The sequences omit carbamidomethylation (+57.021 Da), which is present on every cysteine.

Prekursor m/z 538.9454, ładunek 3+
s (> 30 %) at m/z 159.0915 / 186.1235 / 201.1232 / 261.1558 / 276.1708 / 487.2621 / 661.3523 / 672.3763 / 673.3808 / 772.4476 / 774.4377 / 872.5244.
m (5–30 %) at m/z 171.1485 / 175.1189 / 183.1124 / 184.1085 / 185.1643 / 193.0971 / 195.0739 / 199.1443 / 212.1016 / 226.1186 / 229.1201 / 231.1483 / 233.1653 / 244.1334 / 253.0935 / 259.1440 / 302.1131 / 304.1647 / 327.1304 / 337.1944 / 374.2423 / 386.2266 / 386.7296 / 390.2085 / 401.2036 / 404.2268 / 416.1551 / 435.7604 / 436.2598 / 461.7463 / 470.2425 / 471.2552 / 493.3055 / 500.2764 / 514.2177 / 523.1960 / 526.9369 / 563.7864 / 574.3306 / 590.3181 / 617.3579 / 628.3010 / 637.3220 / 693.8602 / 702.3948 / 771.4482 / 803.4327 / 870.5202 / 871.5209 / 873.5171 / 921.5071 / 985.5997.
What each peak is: 201.12: a2 | 175.12: y1 | 803.43: y8 | 637.32: y12++ | 702.39: y7 | 471.26: b4-H2O | 461.75: y9-H2O++ | 563.79: y11++ | 229.12: b2 | 574.33: y6 | 628.30: y12-H2O++ | 693.86: y13++ | 404.23: y4 | 500.28: y5-NH3
Putative IDs:
1. EVLFADHTQGLASAR | very strong, 99%
PTMs: none
Elemental formula: C70H111N21O23
Explained intensity: 16%
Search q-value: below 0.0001
Organism: Cupriavidus metallidurans
Precursor neutral mass: 1613.814 Da

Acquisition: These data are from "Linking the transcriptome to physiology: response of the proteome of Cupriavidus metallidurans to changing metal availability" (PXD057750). Species of origin: Cupriavidus metallidurans CH34. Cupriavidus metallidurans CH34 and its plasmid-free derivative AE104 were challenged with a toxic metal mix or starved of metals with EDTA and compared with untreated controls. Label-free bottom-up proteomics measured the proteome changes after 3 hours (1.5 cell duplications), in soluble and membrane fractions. Sample details: medium: Tris-buffered mineral salt medium with sodium gluconate. The peptides come from proteins digested with trypsin. Fragmentation: HCD; instrument: Orbitrap Exploris 480.